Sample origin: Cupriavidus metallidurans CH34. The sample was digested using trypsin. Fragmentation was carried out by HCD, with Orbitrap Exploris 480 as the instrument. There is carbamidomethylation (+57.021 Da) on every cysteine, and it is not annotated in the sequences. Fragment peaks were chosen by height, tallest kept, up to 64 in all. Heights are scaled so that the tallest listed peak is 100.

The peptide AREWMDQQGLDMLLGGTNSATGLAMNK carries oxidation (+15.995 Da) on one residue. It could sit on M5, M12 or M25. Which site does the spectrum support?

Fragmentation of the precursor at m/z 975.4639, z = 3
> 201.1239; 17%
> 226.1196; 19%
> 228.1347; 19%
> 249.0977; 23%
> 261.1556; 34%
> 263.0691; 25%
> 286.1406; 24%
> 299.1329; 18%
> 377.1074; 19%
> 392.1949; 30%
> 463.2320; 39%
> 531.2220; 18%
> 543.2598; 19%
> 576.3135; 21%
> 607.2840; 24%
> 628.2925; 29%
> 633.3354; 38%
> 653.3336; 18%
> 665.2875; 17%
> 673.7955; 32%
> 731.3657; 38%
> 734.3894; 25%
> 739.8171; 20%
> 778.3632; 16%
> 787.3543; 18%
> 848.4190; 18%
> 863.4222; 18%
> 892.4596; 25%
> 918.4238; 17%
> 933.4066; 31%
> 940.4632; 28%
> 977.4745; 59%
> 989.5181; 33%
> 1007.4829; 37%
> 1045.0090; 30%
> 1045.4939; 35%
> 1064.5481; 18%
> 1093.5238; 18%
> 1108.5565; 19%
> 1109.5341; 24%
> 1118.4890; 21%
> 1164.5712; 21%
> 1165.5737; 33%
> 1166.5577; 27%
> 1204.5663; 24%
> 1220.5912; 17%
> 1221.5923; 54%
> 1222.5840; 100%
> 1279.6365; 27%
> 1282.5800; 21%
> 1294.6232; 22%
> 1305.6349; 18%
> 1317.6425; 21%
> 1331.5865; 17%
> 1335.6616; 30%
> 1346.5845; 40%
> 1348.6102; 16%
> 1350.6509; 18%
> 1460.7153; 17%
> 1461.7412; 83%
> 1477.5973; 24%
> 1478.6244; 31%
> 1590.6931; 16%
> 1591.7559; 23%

M5 bears the modification, and the peptide is AREWM[Oxidation]DQQGLDMLLGGTNSATGLAMNK. The modification must be on M5, not on M12, to fit b11++ at 673.7955, b7 at 933.4066 and b11 at 1346.5845. When tested against y4 at 463.2320, y13 at 1221.5923 and b11 at 1346.5845, the placement at M5 holds and the placement at M25 does not.

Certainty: confident
Interpreted peaks:
261.1556  y2
392.1949  y3
463.2320  y4
576.3135  y5
633.3354  y6
734.3894  y7
892.4596  y9
1164.5712  y12
1221.5923  y13
543.2598  b4
933.4066  b7
531.2220  b8++
1118.4890  b9
1346.5845  b11
673.7955  b11++
1477.5973  b12
1590.6931  b13
1204.5663  y13-NH3
1317.6425  y14-NH3
1109.5341  y22-NH3++
607.2840  b10-H2O++
1282.5800  b11-CH4SO
665.2875  b11-NH3++
787.3543  b13-NH3++
1222.5840  b23-H2O++
228.1347  int. LGG
263.0691  int. M[Oxidation]D
286.1406  int. GLD